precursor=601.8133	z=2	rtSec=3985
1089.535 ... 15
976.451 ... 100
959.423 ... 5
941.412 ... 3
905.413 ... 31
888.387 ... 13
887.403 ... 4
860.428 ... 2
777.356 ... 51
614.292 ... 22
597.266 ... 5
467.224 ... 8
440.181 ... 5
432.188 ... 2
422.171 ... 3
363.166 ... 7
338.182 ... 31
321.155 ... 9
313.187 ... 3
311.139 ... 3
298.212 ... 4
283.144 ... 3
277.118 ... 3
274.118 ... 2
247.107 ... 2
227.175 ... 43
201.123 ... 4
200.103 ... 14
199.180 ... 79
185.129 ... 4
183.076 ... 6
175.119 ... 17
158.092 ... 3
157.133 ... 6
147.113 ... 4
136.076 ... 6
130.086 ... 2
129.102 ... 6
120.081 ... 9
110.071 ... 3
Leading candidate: LLAQYFEYR [80%] or LLAQYFQ[Deamidated]YR [10%]
Different peptides fit this precursor.
Neutral mass: 1201.612 Da
Marked peaks, taking the likeliest candidate:
120.081	imm F
136.076	imm Y
157.133	int(LA-CO)
158.092	y1-NH3
175.119	y1
185.129	int(LA)
199.180	a2
200.103	int(AQ)
227.175	b2
277.118	int(FE)
283.144	int(YF-CO)
298.212	b3
311.139	int(YF)
313.187	int(LAQ)
321.155	y2-NH3
338.182	y2
363.166	int(AQY)
422.171	int(YFE-H2O)
440.181	int(YFE)
467.224	y3
597.266	y4-NH3
614.292	y4
777.356	y5
887.403	y6-H2O
888.387	y6-NH3
905.413	y6
959.423	y7-NH3
976.451	y7
1089.535	y8

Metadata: Sample source (organism): Homo sapiens. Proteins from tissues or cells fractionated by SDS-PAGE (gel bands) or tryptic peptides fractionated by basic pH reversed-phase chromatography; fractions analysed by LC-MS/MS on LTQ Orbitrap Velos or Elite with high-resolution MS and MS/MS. Conditions of this sample: clinical group: histologically normal; time: adult; material: frontal cortex; extract: SDS-PAGE gel protein fractionation; method: gel fractionation, LTQ Orbitrap Elite; fraction: 18. The digestion used trypsin. Fragmentation was done with HCD.